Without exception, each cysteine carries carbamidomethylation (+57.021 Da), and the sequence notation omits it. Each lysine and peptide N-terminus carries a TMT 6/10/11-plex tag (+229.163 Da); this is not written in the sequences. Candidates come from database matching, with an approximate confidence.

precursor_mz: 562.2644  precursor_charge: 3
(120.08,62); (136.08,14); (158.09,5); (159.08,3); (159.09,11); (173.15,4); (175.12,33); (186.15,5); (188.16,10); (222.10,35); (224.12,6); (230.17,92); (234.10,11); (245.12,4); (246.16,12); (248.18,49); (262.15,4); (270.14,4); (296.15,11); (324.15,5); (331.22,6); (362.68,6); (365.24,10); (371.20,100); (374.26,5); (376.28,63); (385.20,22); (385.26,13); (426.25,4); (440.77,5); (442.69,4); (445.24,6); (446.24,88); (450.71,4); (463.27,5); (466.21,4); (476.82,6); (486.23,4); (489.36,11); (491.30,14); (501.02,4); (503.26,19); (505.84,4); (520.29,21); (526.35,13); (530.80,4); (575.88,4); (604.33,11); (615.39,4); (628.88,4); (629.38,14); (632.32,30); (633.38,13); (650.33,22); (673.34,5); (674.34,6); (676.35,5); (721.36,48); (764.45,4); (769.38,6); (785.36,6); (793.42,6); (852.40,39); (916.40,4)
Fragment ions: y1 +R at 175.12 | y2 +S at 262.15 | y4 +GM(ox) at 466.21 | y7 +AFT at 785.36 | y8 +M at 916.40 | b1 +T at 331.22 | b2 +D at 446.24 | b3 +W at 632.32 | b4 +H at 769.38 | b4++ at 385.20 | b5++ +M at 450.71 | b6++ +A at 486.23 | y1-NH3 at 158.09 | y2-NH3 at 245.12 | y5-CH4SO at 503.26 | y6-CH4SO at 650.33 | y7-CH4SO at 721.36 | y8-CH4SO at 852.40 | a3 at 604.33 | imm F at 120.08 | imm W at 159.09 | whole tag at 230.17
Potential peptides:
1) TDWHMAFTGM(ox)SR [99%]
Modifications: oxidation on M10; Chemical formula: C70[13C]4H110N19[15N]O21S2; Calculated monoisotopic mass: 1683.7700 Da; Precursor error: +0.8 ppm; Backbone bonds with an ion: 9 of 11; Protein match: Protein PRRC1 (PRRC1, Q96M27); Protein positions: 410-421; Precursor neutral mass: 1683.771 Da; Order taken from the database: F7-T8, G9-M10

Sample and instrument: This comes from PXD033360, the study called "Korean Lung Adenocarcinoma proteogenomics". Taxonomy: Homo sapiens. Recorded for this sample: material: lung tissue; clinical group: never-smoker lung adenocarcinoma without EGFR or ALK alteration; extract: tryptic peptides, high-pH reversed-phase fraction, global proteome; fraction: 8. Peptides were produced with trypsin as the protease. Fragmentation: HCD; instrument: Q Exactive.